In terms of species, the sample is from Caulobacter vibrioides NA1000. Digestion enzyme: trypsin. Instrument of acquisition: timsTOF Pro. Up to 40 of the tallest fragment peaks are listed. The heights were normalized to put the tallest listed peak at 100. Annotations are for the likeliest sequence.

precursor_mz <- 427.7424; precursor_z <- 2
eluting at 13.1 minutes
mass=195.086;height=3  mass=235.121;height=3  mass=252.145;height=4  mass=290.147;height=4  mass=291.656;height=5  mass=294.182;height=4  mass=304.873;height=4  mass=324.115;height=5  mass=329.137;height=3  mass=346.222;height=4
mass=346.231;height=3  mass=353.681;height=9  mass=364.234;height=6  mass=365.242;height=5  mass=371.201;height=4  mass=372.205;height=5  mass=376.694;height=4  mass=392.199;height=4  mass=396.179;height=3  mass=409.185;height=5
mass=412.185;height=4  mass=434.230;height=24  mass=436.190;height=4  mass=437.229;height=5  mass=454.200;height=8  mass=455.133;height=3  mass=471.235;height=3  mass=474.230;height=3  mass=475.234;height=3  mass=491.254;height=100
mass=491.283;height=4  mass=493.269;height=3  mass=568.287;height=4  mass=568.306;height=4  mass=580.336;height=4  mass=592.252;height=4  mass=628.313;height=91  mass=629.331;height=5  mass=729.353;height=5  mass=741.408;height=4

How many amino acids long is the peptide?
8 residues.

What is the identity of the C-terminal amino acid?
Arginine, R.

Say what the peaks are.
434.23 y4, 491.25 y5, 628.31 y6, 741.41 y7, 371.20 y7(2+), 364.23 b3, 474.23 y5-17, 346.22 b3-18, 195.09 int HG

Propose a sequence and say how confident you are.
1. LIHGASTR (confident, 98%)

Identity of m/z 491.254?
Ion: y5. m/z: 491.254. Corresponds to the last 5 residues (GASTR), charge 1+.